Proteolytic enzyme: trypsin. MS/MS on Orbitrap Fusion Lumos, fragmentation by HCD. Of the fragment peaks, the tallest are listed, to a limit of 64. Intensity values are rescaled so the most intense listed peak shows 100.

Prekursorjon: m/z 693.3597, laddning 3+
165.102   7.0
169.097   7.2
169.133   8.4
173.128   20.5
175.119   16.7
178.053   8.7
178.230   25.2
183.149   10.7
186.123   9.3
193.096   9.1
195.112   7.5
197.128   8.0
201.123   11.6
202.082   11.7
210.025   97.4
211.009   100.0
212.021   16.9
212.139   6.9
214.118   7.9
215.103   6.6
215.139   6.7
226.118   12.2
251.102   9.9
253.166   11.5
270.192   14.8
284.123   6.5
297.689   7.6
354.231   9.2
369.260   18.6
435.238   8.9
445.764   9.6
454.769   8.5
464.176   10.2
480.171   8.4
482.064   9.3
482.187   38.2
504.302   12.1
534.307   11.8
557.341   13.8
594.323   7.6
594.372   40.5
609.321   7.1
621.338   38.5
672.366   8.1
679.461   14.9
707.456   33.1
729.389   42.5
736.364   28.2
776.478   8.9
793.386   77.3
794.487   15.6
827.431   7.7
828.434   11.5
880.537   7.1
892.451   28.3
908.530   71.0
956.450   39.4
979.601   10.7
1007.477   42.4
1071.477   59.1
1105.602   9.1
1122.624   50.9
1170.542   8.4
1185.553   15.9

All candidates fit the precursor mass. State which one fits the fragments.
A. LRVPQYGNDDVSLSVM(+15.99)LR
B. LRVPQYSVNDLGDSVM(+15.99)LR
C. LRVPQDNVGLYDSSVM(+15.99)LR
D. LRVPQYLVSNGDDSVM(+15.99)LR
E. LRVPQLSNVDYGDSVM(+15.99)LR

It is E, LRVPQLSNVDYGDSVM(+15.99)LR.

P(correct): 0.99
Ion assignments:
793.386	y7+
908.530	b8+
1071.477	y9+
1122.624	b10+
729.389	y7-CH4SO+
1007.477	y9-CH4SO+
594.372	b5+
956.450	y8+
621.338	y5+
707.456	b6+
892.451	y8-CH4SO+
736.364	y6+
173.128	internal-LS-CO
369.260	b3+
175.119	y1+
794.487	b7+
679.461	a6+
270.192	b2+
557.341	y5-CH4SO+
226.118	internal-PQ
504.302	b9++
534.307	y4+
202.082	internal-SN
201.123	internal-LS
253.166	b2-NH3+
445.764	b8-H2O++
186.123	internal-NV-CO
354.231	b6++
1105.602	b10-NH3+
776.478	b7-H2O+
435.238	y3+
454.769	b8++
169.133	internal-VP-CO
1170.542	y10+
672.366	y6-CH4SO+
197.128	internal-VP
214.118	internal-NV
297.689	b5++
880.537	a8+
215.103	internal-VD